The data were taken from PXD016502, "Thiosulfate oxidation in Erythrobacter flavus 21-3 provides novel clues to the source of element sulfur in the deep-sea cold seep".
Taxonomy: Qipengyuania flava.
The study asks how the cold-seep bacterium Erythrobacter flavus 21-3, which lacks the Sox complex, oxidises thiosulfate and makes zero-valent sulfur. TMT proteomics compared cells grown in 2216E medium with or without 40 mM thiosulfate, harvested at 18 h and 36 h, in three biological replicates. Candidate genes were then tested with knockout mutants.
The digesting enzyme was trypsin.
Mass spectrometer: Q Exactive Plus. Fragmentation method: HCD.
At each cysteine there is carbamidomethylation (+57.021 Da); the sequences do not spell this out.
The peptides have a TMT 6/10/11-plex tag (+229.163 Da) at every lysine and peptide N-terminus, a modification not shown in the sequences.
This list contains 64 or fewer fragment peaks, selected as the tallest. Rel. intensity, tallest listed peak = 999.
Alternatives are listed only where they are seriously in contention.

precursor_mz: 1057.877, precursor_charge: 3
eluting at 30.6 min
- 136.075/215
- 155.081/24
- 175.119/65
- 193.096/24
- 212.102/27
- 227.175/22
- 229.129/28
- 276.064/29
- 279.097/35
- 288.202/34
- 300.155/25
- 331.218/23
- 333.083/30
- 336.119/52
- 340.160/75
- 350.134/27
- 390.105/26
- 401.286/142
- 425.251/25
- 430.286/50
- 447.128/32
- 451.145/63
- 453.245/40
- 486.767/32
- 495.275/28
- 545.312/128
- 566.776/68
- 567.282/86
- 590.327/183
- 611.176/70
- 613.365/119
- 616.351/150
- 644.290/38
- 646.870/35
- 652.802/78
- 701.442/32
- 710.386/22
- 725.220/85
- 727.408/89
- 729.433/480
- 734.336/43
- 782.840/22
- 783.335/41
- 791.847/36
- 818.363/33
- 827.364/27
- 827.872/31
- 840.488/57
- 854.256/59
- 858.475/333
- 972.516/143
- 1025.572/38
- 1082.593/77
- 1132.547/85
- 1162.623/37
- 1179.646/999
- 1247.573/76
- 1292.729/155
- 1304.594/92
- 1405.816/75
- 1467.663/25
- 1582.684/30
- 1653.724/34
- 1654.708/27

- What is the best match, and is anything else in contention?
  1) TVDAIENCDGYDALLLPGGQINPDILR 0.99

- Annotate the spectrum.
  1179.646 (y11); 729.433 (b5); 858.475 (b6); 136.075 (imm. Y); 590.327 (y11++); 1292.729 (y12); 616.351 (b4); 972.516 (b7); 401.286 (y3); 545.312 (b3); 613.365 (y5); 1304.594 (b10); 727.408 (y6); 1132.547 (b8); 1082.593 (y10); 1247.573 (b9); 340.160 (internal PGGQ); 1405.816 (y13); 175.119 (y1); 451.145 (internal DGYD); 840.488 (y7); 336.119 (internal DGY); 430.286 (b2); 453.245 (internal QINP); 1025.572 (y9); 1162.623 (y11-NH3); 646.870 (y12++); 279.097 (internal YD); 288.202 (y2); 1653.724 (b13); 701.442 (a5); 447.128 (internal NCDG); 1582.684 (b12); 333.083 (internal CDG); 276.064 (internal CD); 212.102 (internal NP); 350.134 (internal YDA); 390.105 (internal NCD); 1467.663 (b11); 300.155 (internal DAI); 155.081 (internal PG); 331.218 (b1); 710.386 (y6-NH3); 227.175 (internal LL)

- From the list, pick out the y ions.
  y1, y2, y3, y5, y6, y7, y9, y10, y11, y12 and y13.

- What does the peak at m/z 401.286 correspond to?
  m/z: 401.286 | Ion: y3 | Description: the last 3 residues (ILR), charge 1+